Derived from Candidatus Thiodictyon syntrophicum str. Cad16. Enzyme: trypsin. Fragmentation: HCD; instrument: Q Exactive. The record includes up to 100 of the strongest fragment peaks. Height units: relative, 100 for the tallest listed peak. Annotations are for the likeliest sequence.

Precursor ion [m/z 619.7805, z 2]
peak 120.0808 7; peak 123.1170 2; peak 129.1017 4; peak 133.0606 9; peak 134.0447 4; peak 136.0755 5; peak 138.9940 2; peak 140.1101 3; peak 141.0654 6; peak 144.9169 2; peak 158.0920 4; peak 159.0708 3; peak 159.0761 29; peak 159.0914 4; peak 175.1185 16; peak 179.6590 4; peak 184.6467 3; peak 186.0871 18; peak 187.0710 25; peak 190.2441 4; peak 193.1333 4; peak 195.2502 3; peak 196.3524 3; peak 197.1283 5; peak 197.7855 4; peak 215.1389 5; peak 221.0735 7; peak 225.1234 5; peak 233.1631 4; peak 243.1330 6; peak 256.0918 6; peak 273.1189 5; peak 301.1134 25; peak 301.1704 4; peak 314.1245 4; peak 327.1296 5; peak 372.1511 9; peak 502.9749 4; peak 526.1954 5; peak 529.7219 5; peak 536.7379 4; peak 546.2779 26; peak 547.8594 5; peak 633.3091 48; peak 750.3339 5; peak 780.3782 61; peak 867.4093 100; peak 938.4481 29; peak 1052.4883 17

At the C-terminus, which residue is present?
Arginine, written R.

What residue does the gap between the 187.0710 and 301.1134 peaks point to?
The spacing of 114.0424 matches asparagine (N), whose residue mass is 114.0429.

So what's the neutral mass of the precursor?
The value is 1237.546 Da, the product of (m/z − 1.00728) and 2.

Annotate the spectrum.
imm. F 120.0808 | y1-NH3 158.0920 | a2 159.0761 | imm. W 159.0914 | y1 175.1185 | AN internal 186.0871 | b2 187.0710 | a3 273.1189 | b3 301.1134 | b4 372.1511 | y4 546.2779 | y5 633.3091 | y6 780.3782 | y7 867.4093 | y8 938.4481 | y9 1052.4883

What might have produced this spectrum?
DANASFSGWQR, 99%